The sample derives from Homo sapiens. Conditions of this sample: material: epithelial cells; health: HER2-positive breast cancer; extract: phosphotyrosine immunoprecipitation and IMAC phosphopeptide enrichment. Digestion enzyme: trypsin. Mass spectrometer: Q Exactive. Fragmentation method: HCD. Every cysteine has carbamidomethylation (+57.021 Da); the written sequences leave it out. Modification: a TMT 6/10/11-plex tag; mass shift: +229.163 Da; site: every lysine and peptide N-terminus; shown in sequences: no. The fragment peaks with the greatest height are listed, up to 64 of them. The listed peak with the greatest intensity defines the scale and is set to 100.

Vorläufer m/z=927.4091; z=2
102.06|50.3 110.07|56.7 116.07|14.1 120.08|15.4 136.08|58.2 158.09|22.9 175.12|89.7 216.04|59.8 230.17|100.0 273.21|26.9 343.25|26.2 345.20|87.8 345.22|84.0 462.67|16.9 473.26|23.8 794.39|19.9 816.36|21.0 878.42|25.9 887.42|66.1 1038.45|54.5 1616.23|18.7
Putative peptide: DQGTYEDY[+79.9663]VEGLR
Confidence in the match: confident
Modified residues: phosphorylation on Y8
Monoisotopic mass: 1852.8083 Da
Explained intensity: 74%
Bond coverage: 6 of 12
Taxon: Homo sapiens
Order taken from the database: G3-Y5, E6-D7, Y8-E10, G11-L12
Peak annotations:
E immonium	102.06
Y immonium	136.08
y1-NH3	158.09
y1	175.12
Y(ph) immonium	216.04
tag ion	230.17
b1	345.20
y3	345.22
b2	473.26
b5	794.39
y6	816.36
precursor-H3PO4^2+	878.42
b7	1038.45